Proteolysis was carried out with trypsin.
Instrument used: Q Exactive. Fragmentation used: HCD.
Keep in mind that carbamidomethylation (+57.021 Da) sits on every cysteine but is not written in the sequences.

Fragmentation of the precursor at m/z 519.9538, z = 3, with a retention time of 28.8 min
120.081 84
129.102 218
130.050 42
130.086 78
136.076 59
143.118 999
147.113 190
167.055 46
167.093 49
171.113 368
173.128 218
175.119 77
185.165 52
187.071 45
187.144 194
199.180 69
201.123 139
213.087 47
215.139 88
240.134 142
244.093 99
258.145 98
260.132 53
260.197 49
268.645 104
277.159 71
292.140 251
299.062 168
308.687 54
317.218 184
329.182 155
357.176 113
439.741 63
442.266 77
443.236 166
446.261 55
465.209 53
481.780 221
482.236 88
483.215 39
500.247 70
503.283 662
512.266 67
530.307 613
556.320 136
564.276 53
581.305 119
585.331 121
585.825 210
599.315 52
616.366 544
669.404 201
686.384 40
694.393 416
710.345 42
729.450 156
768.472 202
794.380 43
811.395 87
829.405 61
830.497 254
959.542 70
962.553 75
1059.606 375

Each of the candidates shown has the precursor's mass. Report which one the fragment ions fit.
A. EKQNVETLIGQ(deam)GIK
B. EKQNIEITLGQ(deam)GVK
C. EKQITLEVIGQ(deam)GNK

Final answer: A, EKQNVETLIGQ(deam)GIK. How many b and y ions does each candidate match? 14 for A, 3 for B and 3 for C.

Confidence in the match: 99%
Matched peaks: 129.102 is y1-H2O; 130.086 is y1-NH3; 147.113 is y1; 240.134 is b2-H2O; 244.093 is int GQ(deam)G; 258.145 is b2; 260.197 is y2; 308.687 is y6^2; 317.218 is y3; 357.176 is int IGQ(deam)G; 446.261 is y4; 482.236 is b4-H2O; 483.215 is b4-NH3; 500.247 is b4; 503.283 is y5; 581.305 is b5-H2O; 599.315 is b5; 616.366 is y6; 710.345 is b6-H2O; 729.450 is y7; 811.395 is b7-H2O; 829.405 is b7; 830.497 is y8; 959.542 is y9